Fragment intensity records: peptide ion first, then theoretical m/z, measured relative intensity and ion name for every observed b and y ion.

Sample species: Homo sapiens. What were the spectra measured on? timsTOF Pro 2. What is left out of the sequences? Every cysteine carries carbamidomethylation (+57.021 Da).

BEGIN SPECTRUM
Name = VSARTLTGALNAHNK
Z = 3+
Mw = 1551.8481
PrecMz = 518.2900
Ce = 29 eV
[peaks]
365.216 : 100% "b7++"
463.246 : 68% "y9++"
469.252 : 73% "y4"
515.294 : 28% "b5"
583.295 : 43% "y5"
628.378 : 49% "b6"
646.857 : 74% "b13++"
648.363 : 36% "y12++"
683.881 : 92% "y13++"
696.379 : 52% "y6"
727.397 : 75% "y14++"
729.425 : 20% "b7"
767.416 : 40% "y7"
786.447 : 33% "b8"
824.437 : 36% "y8"
857.484 : 30% "b9"
925.485 : 17% "y9"
970.568 : 18% "b10"
1155.648 : 37% "b12"
END SPECTRUM

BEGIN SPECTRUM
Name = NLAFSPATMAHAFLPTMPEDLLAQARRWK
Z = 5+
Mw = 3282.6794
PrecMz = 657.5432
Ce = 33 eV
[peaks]
299.171 : 39% "b3"
446.240 : 34% "b4"
514.809 : 45% "y8++"
533.272 : 43% "b5"
571.351 : 48% "y9++"
606.795 : 82% "b12++"
628.865 : 68% "y10++"
680.329 : 61% "b13++"
693.386 : 8% "y11++"
736.871 : 39% "b14++"
741.912 : 100% "y12++"
807.433 : 28% "y13++"
906.483 : 54% "y15++"
915.527 : 39% "y7"
963.025 : 20% "y16++"
1036.559 : 38% "y17++"
1072.078 : 15% "y18++"
1359.651 : 34% "b13"
END SPECTRUM

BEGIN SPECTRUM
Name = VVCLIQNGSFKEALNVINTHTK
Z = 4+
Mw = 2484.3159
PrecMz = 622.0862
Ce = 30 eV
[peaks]
248.160 : 81% "y2"
359.175 : 61% "b3"
472.259 : 69% "b4"
486.267 : 71% "y4"
520.298 : 70% "y9++"
600.310 : 81% "y5"
623.834 : 89% "b11++"
684.386 : 80% "y12++"
688.356 : 69% "b12++"
713.394 : 84% "y6"
713.401 : 29% "b6"
812.462 : 44% "y7"
829.947 : 100% "y15++"
886.968 : 73% "y16++"
886.972 : 44% "b16++"
926.505 : 41% "y8"
943.514 : 30% "b17++"
950.997 : 52% "y17++"
1007.539 : 74% "y18++"
1039.589 : 62% "y9"
1239.669 : 59% "y11"
1367.764 : 38% "y12"
1514.833 : 15% "y13"
END SPECTRUM

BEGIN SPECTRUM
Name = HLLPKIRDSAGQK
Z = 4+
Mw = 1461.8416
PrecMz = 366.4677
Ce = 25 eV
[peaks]
251.150 : 49% "b2"
332.193 : 57% "y3"
364.234 : 43% "b3"
381.199 : 65% "y7++"
403.230 : 50% "y4"
437.741 : 100% "y8++"
461.287 : 74% "b4"
550.315 : 67% "y10++"
594.846 : 56% "b11++"
663.399 : 21% "y12++"
702.466 : 43% "b6"
END SPECTRUM

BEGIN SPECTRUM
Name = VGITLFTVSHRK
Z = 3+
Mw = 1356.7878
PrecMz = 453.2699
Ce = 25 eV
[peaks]
313.690 : 100% "y5++"
437.748 : 86% "y7++"
494.290 : 49% "y8++"
527.305 : 72% "y4"
528.298 : 50% "b10++"
544.814 : 69% "y9++"
601.356 : 58% "y10++"
626.373 : 35% "y5"
629.867 : 93% "y11++"
727.421 : 40% "y6"
874.489 : 48% "y7"
987.573 : 54% "y8"
1088.621 : 32% "y9"
END SPECTRUM